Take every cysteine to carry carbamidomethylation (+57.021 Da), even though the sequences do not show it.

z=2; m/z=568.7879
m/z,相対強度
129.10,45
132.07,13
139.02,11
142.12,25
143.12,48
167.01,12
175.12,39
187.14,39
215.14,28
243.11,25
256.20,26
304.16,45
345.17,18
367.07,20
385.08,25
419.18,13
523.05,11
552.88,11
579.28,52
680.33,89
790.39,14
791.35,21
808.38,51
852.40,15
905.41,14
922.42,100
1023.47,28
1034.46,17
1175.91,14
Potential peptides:
#1 LTNQTFQER	firm, 99%
Mods: none | Formula: C48H77N15O17 | Calculated mass: 1135.5622 Da | Mass error: -0.8 ppm | Intensity explained: 57% | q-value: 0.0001 | Stretches of unproven order: F6-Q7
Peaks accounted for: 175.12 = y1, 187.14 = a2, 215.14 = b2, 243.11 = internal NQ, 304.16 = y2, 579.28 = y4, 680.33 = y5, 808.38 = y6, 922.42 = y7, 1023.47 = y8

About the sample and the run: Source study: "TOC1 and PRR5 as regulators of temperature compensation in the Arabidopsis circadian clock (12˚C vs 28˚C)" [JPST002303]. Sample: Arabidopsis thaliana. Enzyme used for proteolysis: trypsin. The instrument was Orbitrap Exploris 480, and the fragmentation method was HCD.